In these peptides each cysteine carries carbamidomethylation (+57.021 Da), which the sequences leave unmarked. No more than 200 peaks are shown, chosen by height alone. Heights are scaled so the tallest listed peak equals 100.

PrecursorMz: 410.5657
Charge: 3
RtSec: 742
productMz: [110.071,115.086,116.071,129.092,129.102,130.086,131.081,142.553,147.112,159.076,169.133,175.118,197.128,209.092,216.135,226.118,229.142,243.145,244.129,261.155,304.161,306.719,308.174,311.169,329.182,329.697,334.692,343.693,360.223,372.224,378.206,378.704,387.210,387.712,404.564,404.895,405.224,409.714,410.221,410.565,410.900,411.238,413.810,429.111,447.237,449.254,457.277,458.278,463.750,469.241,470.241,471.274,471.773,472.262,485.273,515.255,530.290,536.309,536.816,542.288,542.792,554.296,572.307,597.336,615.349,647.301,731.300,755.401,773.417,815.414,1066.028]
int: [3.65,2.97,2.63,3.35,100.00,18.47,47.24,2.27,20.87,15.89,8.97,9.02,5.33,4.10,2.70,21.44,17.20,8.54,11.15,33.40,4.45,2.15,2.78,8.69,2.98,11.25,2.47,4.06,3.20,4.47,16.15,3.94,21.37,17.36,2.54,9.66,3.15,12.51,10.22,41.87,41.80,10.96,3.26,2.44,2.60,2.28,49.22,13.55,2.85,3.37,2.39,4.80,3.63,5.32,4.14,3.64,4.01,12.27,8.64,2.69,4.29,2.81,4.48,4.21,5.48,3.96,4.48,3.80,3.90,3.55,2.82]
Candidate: SAKKDKDPVNK
Conf.: confident, 99%
Alternative assignments: none in contention
Modified residues: none | Precursor error: -1.9 ppm | Bond coverage: 8 of 10 | Protein's organism: Homo sapiens | Order taken from the database: S1-A2, K4-D5
Fragment ions: 129.102 y1-18, 130.086 y1-17, 131.081 y2^2+, 147.112 y1, 159.076 b2, 169.133 internal PV-28, 197.128 internal PV, 229.142 y4^2+, 243.145 y2-18, 244.129 y2-17, 261.155 y2, 311.169 internal PVN, 329.697 b6^2+, 360.223 y3, 372.224 internal KKD, 378.206 b7-18^2+, 378.704 b7-18^2+ M+1, 387.210 b7^2+, 387.712 b7^2+ M+1, 404.564 precursor-18^3+, 404.895 precursor-17^3+, 410.565 precursor^3+, 410.900 precursor^3+ M+1, 411.238 precursor^3+ M+2, 457.277 y4, 458.278 y4 M+1, 463.750 y8-17^2+, 472.262 y8^2+, 485.273 b9^2+, 530.290 b5, 536.309 y9^2+, 536.816 y9^2+ M+1, 542.288 b10^2+, 554.296 y5-18, 572.307 y5, 615.349 precursor^2+, 755.401 b7-18, 773.417 b7

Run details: The material is from Homo sapiens. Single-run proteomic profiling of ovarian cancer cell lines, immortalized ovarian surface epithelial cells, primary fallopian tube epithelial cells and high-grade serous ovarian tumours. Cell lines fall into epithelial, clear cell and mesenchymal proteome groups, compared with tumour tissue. The sample: material: cell line; strain: OVCA433. The enzyme used for digestion was trypsin. Frag. method: HCD.